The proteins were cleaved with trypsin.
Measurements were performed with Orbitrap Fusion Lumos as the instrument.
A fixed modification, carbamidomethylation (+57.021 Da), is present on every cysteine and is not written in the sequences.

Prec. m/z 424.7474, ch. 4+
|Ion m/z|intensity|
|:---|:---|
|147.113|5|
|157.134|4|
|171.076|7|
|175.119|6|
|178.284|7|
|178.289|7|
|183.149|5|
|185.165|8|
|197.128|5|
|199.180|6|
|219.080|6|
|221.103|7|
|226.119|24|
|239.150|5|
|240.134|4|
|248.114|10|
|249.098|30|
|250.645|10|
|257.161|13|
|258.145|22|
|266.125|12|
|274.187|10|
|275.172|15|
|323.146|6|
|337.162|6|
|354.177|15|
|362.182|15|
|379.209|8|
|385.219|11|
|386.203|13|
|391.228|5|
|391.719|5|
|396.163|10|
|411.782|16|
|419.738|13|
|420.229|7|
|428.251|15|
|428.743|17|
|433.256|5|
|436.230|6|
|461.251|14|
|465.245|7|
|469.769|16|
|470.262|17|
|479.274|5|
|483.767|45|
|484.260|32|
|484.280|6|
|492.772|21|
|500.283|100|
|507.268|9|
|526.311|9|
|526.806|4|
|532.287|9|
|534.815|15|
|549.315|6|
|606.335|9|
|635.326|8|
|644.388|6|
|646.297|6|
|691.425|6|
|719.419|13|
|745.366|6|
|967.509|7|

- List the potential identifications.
  QHLVALHGQIVPQQK
Certainty: confident
Other possibilities: none close

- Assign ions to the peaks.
  147.113 [y1]; 275.172 [y2]; 500.283 [y4]; 250.645 [y4(2+)]; 266.125 [b2]; 379.209 [b3]; 549.315 [b5]; 428.743 [b8(2+)]; 492.772 [b9(2+)]; 257.161 [y2-H2O]; 258.145 [y2-NH3]; 385.219 [y3-H2O]; 386.203 [y3-NH3]; 248.114 [b2-H2O]; 249.098 [b2-NH3]; 362.182 [b3-NH3]; 461.251 [b4-NH3]; 532.287 [b5-NH3]; 644.388 [b6-H2O]; 391.228 [b7-H2O(2+)]; 391.719 [b7-NH3(2+)]; 419.738 [b8-H2O(2+)]; 420.229 [b8-NH3(2+)]; 967.509 [b9-NH3]; 483.767 [b9-H2O(2+)]; 484.260 [b9-NH3(2+)]; 197.128 [internal-VP]; 226.119 [internal-PQ]; 323.146 [internal-HGQ]; 354.177 [internal-PQQ]; 436.230 [internal-LHGQ]

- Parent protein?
  Nuclease SbcCD subunit C (sbcC, P13458), residues 426 to 440.

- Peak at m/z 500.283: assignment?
  The m/z 500.283 peak is y4, meaning the last 4 residues (PQQK), charge 1+.